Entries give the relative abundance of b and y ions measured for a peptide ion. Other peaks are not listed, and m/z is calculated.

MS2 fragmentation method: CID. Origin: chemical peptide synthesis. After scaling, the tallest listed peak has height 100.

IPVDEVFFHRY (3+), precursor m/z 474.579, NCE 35
{"mz": 182.08, "int": 1} [y1]
{"mz": 211.14, "int": 4} [b2]
{"mz": 238.12, "int": 1} [y3 2+]
{"mz": 310.21, "int": 1} [b3]
{"mz": 311.66, "int": 5} [y4 2+]
{"mz": 338.18, "int": 2} [y2]
{"mz": 385.19, "int": 4} [y5 2+]
{"mz": 425.24, "int": 1} [b4]
{"mz": 434.73, "int": 6} [y6 2+]
{"mz": 475.24, "int": 1} [y3]
{"mz": 499.25, "int": 5} [y7 2+]
{"mz": 542.78, "int": 1} [b9 2+]
{"mz": 554.28, "int": 2} [b5]
{"mz": 556.76, "int": 9} [y8 2+]
{"mz": 606.30, "int": 52} [y9 2+]
{"mz": 620.83, "int": 1} [b10 2+]
{"mz": 622.31, "int": 6} [y4]
{"mz": 653.35, "int": 3} [b6]
{"mz": 654.82, "int": 100} [y10 2+]
{"mz": 769.38, "int": 3} [y5]
{"mz": 800.42, "int": 2} [b7]
{"mz": 868.45, "int": 1} [y6]
{"mz": 947.49, "int": 1} [b8]
{"mz": 997.49, "int": 1} [y7]
{"mz": 1112.52, "int": 1} [y8]

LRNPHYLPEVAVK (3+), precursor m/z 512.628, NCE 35
{"mz": 147.11, "int": 1} [y1]
{"mz": 159.11, "int": 1} [y3 2+]
{"mz": 241.15, "int": 1} [b4 2+]
{"mz": 246.18, "int": 3} [y2]
{"mz": 270.19, "int": 2} [b2]
{"mz": 273.17, "int": 1} [y5 2+]
{"mz": 309.68, "int": 26} [b5 2+]
{"mz": 317.22, "int": 2} [y3]
{"mz": 321.69, "int": 10} [y6 2+]
{"mz": 384.24, "int": 8} [b3]
{"mz": 391.21, "int": 66} [b6 2+]
{"mz": 416.29, "int": 11} [y4]
{"mz": 447.75, "int": 61} [b7 2+]
{"mz": 459.77, "int": 2} [y8 2+]
{"mz": 481.29, "int": 5} [b4]
{"mz": 496.28, "int": 11} [b8 2+]
{"mz": 528.30, "int": 3} [y9 2+]
{"mz": 545.33, "int": 2} [y5]
{"mz": 560.80, "int": 18} [b9 2+]
{"mz": 576.82, "int": 3} [y10 2+]
{"mz": 610.33, "int": 18} [b10 2+]
{"mz": 618.35, "int": 24} [b5]
{"mz": 633.85, "int": 2} [y11 2+]
{"mz": 642.38, "int": 100} [y6]
{"mz": 645.85, "int": 59} [b11 2+]
{"mz": 695.39, "int": 15} [b12 2+]
{"mz": 711.90, "int": 2} [y12 2+]
{"mz": 755.47, "int": 27} [y7]
{"mz": 781.41, "int": 9} [b6]
{"mz": 894.49, "int": 11} [b7]
{"mz": 918.53, "int": 22} [y8]
{"mz": 1055.59, "int": 1} [y9]
{"mz": 1120.59, "int": 1} [b9]
{"mz": 1290.70, "int": 1} [b11]

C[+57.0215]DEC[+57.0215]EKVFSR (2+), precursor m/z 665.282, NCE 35
{"mz": 262.15, "int": 86} [y2]
{"mz": 276.06, "int": 7} [b2]
{"mz": 383.22, "int": 6} [y6 2+]
{"mz": 405.11, "int": 3} [b3]
{"mz": 409.22, "int": 7} [y3]
{"mz": 461.18, "int": 3} [b7 2+]
{"mz": 463.23, "int": 14} [y7 2+]
{"mz": 508.29, "int": 6} [y4]
{"mz": 565.14, "int": 18} [b4]
{"mz": 578.23, "int": 9} [b9 2+]
{"mz": 585.27, "int": 7} [y9 2+]
{"mz": 636.38, "int": 48} [y5]
{"mz": 694.18, "int": 3} [b5]
{"mz": 765.43, "int": 15} [y6]
{"mz": 822.28, "int": 31} [b6]
{"mz": 921.34, "int": 5} [b7]
{"mz": 925.46, "int": 2} [y7]
{"mz": 1054.50, "int": 6} [y8]
{"mz": 1068.41, "int": 100} [b8]
{"mz": 1155.44, "int": 14} [b9]

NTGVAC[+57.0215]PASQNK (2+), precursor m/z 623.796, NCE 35
{"mz": 216.10, "int": 12} [b2]
{"mz": 261.16, "int": 3} [y2]
{"mz": 273.12, "int": 13} [b3]
{"mz": 372.19, "int": 23} [b4]
{"mz": 389.21, "int": 5} [y3]
{"mz": 402.69, "int": 1} [y7 2+]
{"mz": 443.22, "int": 15} [b5]
{"mz": 476.25, "int": 9} [y4]
{"mz": 516.25, "int": 11} [y10 2+]
{"mz": 547.28, "int": 1} [y5]
{"mz": 566.77, "int": 12} [y11 2+]
{"mz": 603.26, "int": 16} [b6]
{"mz": 644.34, "int": 47} [y6]
{"mz": 700.31, "int": 1} [b7]
{"mz": 771.35, "int": 5} [b8]
{"mz": 804.37, "int": 51} [y7]
{"mz": 858.38, "int": 4} [b9]
{"mz": 875.40, "int": 100} [y8]
{"mz": 974.47, "int": 10} [y9]
{"mz": 986.44, "int": 4} [b10]
{"mz": 1031.49, "int": 29} [y10]
{"mz": 1100.48, "int": 4} [b11]

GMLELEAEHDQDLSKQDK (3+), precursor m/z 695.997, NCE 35
{"mz": 259.65, "int": 1} [y4 2+]
{"mz": 262.14, "int": 1} [y2]
{"mz": 302.15, "int": 5} [b3]
{"mz": 303.17, "int": 1} [y5 2+]
{"mz": 359.71, "int": 6} [y6 2+]
{"mz": 390.20, "int": 1} [y3]
{"mz": 417.22, "int": 1} [y7 2+]
{"mz": 431.20, "int": 5} [b4]
{"mz": 481.25, "int": 3} [y8 2+]
{"mz": 518.29, "int": 2} [y4]
{"mz": 538.76, "int": 4} [y9 2+]
{"mz": 544.28, "int": 5} [b5]
{"mz": 563.25, "int": 3} [b10 2+]
{"mz": 605.33, "int": 6} [y5]
{"mz": 607.29, "int": 12} [y10 2+]
{"mz": 627.28, "int": 5} [b11 2+]
{"mz": 671.82, "int": 11} [y11 2+]
{"mz": 673.32, "int": 7} [b6]
{"mz": 684.79, "int": 9} [b12 2+]
{"mz": 707.33, "int": 22} [y12 2+]
{"mz": 718.41, "int": 4} [y6]
{"mz": 741.33, "int": 2} [b13 2+]
{"mz": 744.36, "int": 2} [b7]
{"mz": 771.86, "int": 56} [y13 2+]
{"mz": 833.44, "int": 3} [y7]
{"mz": 873.40, "int": 2} [b8]
{"mz": 892.92, "int": 100} [y15 2+]
{"mz": 949.46, "int": 98} [y16 2+]
{"mz": 961.49, "int": 3} [y8]
{"mz": 970.44, "int": 9} [b17 2+]
{"mz": 1010.46, "int": 1} [b9]
{"mz": 1014.98, "int": 1} [y17 2+]
{"mz": 1076.52, "int": 2} [y9]
{"mz": 1125.49, "int": 3} [b10]
{"mz": 1213.58, "int": 1} [y10]
{"mz": 1253.55, "int": 1} [b11]
{"mz": 1342.62, "int": 1} [y11]
{"mz": 1368.57, "int": 2} [b12]
{"mz": 1413.66, "int": 1} [y12]
{"mz": 1481.66, "int": 1} [b13]
{"mz": 1568.69, "int": 1} [b14]

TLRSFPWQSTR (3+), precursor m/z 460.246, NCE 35
{"mz": 138.59, "int": 1} [y2 2+]
{"mz": 175.12, "int": 5} [y1]
{"mz": 182.10, "int": 1} [y3 2+]
{"mz": 186.12, "int": 1} [b3 2+]
{"mz": 215.14, "int": 4} [b2]
{"mz": 246.13, "int": 7} [y4 2+]
{"mz": 276.17, "int": 6} [y2]
{"mz": 303.17, "int": 5} [b5 2+]
{"mz": 339.17, "int": 2} [y5 2+]
{"mz": 351.70, "int": 45} [b6 2+]
{"mz": 363.20, "int": 85} [y3]
{"mz": 371.24, "int": 4} [b3]
{"mz": 387.70, "int": 60} [y6 2+]
{"mz": 444.74, "int": 100} [b7 2+]
{"mz": 491.26, "int": 100} [y4]
{"mz": 504.75, "int": 2} [y8 2+]
{"mz": 508.77, "int": 83} [b8 2+]
{"mz": 552.29, "int": 4} [b9 2+]
{"mz": 582.80, "int": 14} [y9 2+]
{"mz": 602.81, "int": 6} [b10 2+]
{"mz": 605.34, "int": 48} [b5]
{"mz": 639.34, "int": 3} [y10 2+]
{"mz": 677.34, "int": 15} [y5]
{"mz": 702.39, "int": 3} [b6]
{"mz": 774.39, "int": 5} [y6]
{"mz": 888.47, "int": 9} [b7]
{"mz": 921.46, "int": 1} [y7]
{"mz": 1016.53, "int": 1} [b8]

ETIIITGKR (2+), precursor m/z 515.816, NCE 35
{"mz": 175.12, "int": 14} [y1]
{"mz": 231.10, "int": 7} [b2]
{"mz": 231.15, "int": 7} [y4 2+]
{"mz": 287.69, "int": 4} [y5 2+]
{"mz": 303.21, "int": 3} [y2]
{"mz": 344.18, "int": 30} [b3]
{"mz": 344.23, "int": 30} [y6 2+]
{"mz": 360.24, "int": 29} [y3]
{"mz": 400.77, "int": 46} [y7 2+]
{"mz": 451.30, "int": 17} [y8 2+]
{"mz": 457.27, "int": 19} [b4]
{"mz": 461.28, "int": 76} [y4]
{"mz": 570.35, "int": 4} [b5]
{"mz": 574.37, "int": 100} [y5]
{"mz": 671.40, "int": 2} [b6]
{"mz": 687.45, "int": 63} [y6]
{"mz": 728.42, "int": 2} [b7]
{"mz": 800.54, "int": 16} [y7]
{"mz": 856.51, "int": 4} [b8]
{"mz": 901.58, "int": 1} [y8]

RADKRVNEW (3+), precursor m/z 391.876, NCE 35
{"mz": 114.58, "int": 1} [b2 2+]
{"mz": 172.09, "int": 1} [b3 2+]
{"mz": 205.10, "int": 12} [y1]
{"mz": 228.15, "int": 1} [b2]
{"mz": 236.14, "int": 1} [b4 2+]
{"mz": 314.19, "int": 7} [b5 2+]
{"mz": 334.14, "int": 1} [y2]
{"mz": 343.17, "int": 35} [b3]
{"mz": 352.18, "int": 1} [y5 2+]
{"mz": 363.72, "int": 3} [b6 2+]
{"mz": 416.23, "int": 44} [y6 2+]
{"mz": 420.74, "int": 11} [b7 2+]
{"mz": 448.18, "int": 1} [y3]
{"mz": 471.27, "int": 10} [b4]
{"mz": 473.74, "int": 2} [y7 2+]
{"mz": 485.26, "int": 100} [b8 2+]
{"mz": 509.26, "int": 1} [y8 2+]
{"mz": 547.25, "int": 1} [y4]
{"mz": 627.37, "int": 5} [b5]
{"mz": 703.35, "int": 1} [y5]
{"mz": 726.44, "int": 1} [b6]
{"mz": 831.45, "int": 1} [y6]
{"mz": 840.48, "int": 1} [b7]
{"mz": 946.47, "int": 1} [y7]

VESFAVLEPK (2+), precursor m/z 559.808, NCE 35
{"mz": 229.12, "int": 29} [b2]
{"mz": 244.17, "int": 18} [y2]
{"mz": 293.18, "int": 1} [y5 2+]
{"mz": 316.15, "int": 9} [b3]
{"mz": 373.21, "int": 15} [y3]
{"mz": 402.24, "int": 1} [y7 2+]
{"mz": 463.22, "int": 12} [b4]
{"mz": 486.29, "int": 31} [y4]
{"mz": 510.27, "int": 7} [y9 2+]
{"mz": 534.26, "int": 13} [b5]
{"mz": 585.36, "int": 29} [y5]
{"mz": 633.32, "int": 13} [b6]
{"mz": 656.40, "int": 85} [y6]
{"mz": 746.41, "int": 15} [b7]
{"mz": 803.47, "int": 17} [y7]
{"mz": 875.45, "int": 18} [b8]
{"mz": 890.50, "int": 100} [y8]
{"mz": 972.50, "int": 3} [b9]
{"mz": 1019.54, "int": 4} [y9]

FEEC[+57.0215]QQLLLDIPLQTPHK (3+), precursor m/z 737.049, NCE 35
{"mz": 277.12, "int": 6} [b2]
{"mz": 284.17, "int": 1} [y2]
{"mz": 362.21, "int": 1} [y6 2+]
{"mz": 381.22, "int": 4} [y3]
{"mz": 406.16, "int": 3} [b3]
{"mz": 410.74, "int": 22} [y7 2+]
{"mz": 467.28, "int": 6} [y8 2+]
{"mz": 482.27, "int": 5} [y4]
{"mz": 524.79, "int": 20} [y9 2+]
{"mz": 566.19, "int": 2} [b4]
{"mz": 581.33, "int": 20} [y10 2+]
{"mz": 610.33, "int": 7} [y5]
{"mz": 637.88, "int": 4} [y11 2+]
{"mz": 694.25, "int": 11} [b5]
{"mz": 694.42, "int": 11} [y12 2+]
{"mz": 723.41, "int": 5} [y6]
{"mz": 758.45, "int": 2} [y13 2+]
{"mz": 820.47, "int": 100} [y7]
{"mz": 822.31, "int": 13} [b6]
{"mz": 822.48, "int": 13} [y14 2+]
{"mz": 902.49, "int": 10} [y15 2+]
{"mz": 933.55, "int": 6} [y8]
{"mz": 935.39, "int": 17} [b7]
{"mz": 1031.54, "int": 8} [y17 2+]
{"mz": 1032.02, "int": 8} [b17 2+]
{"mz": 1048.48, "int": 28} [b8]
{"mz": 1048.58, "int": 28} [y9]
{"mz": 1161.56, "int": 10} [b9]
{"mz": 1161.66, "int": 10} [y10]
{"mz": 1276.59, "int": 29} [b10]
{"mz": 1387.83, "int": 1} [y12]
{"mz": 1389.67, "int": 10} [b11]
{"mz": 1599.81, "int": 1} [b13]

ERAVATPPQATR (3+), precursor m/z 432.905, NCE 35
{"mz": 174.11, "int": 1} [y3 2+]
{"mz": 175.12, "int": 1} [y1]
{"mz": 228.63, "int": 1} [b4 2+]
{"mz": 238.13, "int": 1} [y4 2+]
{"mz": 264.15, "int": 1} [b5 2+]
{"mz": 276.17, "int": 1} [y2]
{"mz": 286.66, "int": 2} [y5 2+]
{"mz": 314.67, "int": 9} [b6 2+]
{"mz": 335.19, "int": 100} [y6 2+]
{"mz": 347.20, "int": 3} [y3]
{"mz": 357.19, "int": 1} [b3]
{"mz": 363.20, "int": 6} [b7 2+]
{"mz": 385.71, "int": 6} [y7 2+]
{"mz": 411.73, "int": 3} [b8 2+]
{"mz": 421.23, "int": 12} [y8 2+]
{"mz": 456.26, "int": 1} [b4]
{"mz": 470.76, "int": 1} [y9 2+]
{"mz": 475.26, "int": 3} [y4]
{"mz": 475.76, "int": 2} [b9 2+]
{"mz": 506.28, "int": 1} [y10 2+]
{"mz": 511.27, "int": 1} [b10 2+]
{"mz": 527.29, "int": 5} [b5]
{"mz": 572.32, "int": 23} [y5]
{"mz": 584.33, "int": 3} [y11 2+]
{"mz": 628.34, "int": 41} [b6]
{"mz": 669.37, "int": 10} [y6]
{"mz": 725.39, "int": 1} [b7]
{"mz": 770.42, "int": 1} [y7]
{"mz": 822.45, "int": 1} [b8]
{"mz": 841.45, "int": 1} [y8]

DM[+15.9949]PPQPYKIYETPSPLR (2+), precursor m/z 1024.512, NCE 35
{"mz": 360.12, "int": 1} [b3]
{"mz": 385.26, "int": 1} [y3]
{"mz": 457.18, "int": 1} [b4]
{"mz": 472.29, "int": 2} [y4]
{"mz": 538.29, "int": 1} [y9 2+]
{"mz": 569.34, "int": 3} [y5]
{"mz": 585.23, "int": 1} [b5]
{"mz": 602.34, "int": 2} [y10 2+]
{"mz": 625.30, "int": 1} [b10 2+]
{"mz": 670.39, "int": 14} [y6]
{"mz": 682.29, "int": 1} [b6]
{"mz": 683.87, "int": 1} [y11 2+]
{"mz": 732.40, "int": 1} [y12 2+]
{"mz": 740.34, "int": 1} [b12 2+]
{"mz": 788.87, "int": 1} [b13 2+]
{"mz": 796.43, "int": 2} [y13 2+]
{"mz": 799.43, "int": 3} [y7]
{"mz": 832.39, "int": 1} [b14 2+]
{"mz": 844.95, "int": 9} [y14 2+]
{"mz": 845.35, "int": 9} [b7]
{"mz": 880.91, "int": 1} [b15 2+]
{"mz": 893.48, "int": 93} [y15 2+]
{"mz": 937.46, "int": 1} [b16 2+]
{"mz": 962.49, "int": 9} [y8]
{"mz": 967.00, "int": 100} [y16 2+]
{"mz": 973.44, "int": 1} [b8]
{"mz": 1075.58, "int": 5} [y9]
{"mz": 1086.53, "int": 2} [b9]
{"mz": 1203.67, "int": 3} [y10]
{"mz": 1249.59, "int": 1} [b10]
{"mz": 1366.74, "int": 1} [y11]
{"mz": 1378.63, "int": 6} [b11]
{"mz": 1463.79, "int": 18} [y12]
{"mz": 1479.68, "int": 1} [b12]
{"mz": 1591.85, "int": 1} [y13]
{"mz": 1663.77, "int": 1} [b14]
{"mz": 1688.90, "int": 2} [y14]
{"mz": 1785.95, "int": 1} [y15]
{"mz": 1873.90, "int": 1} [b16]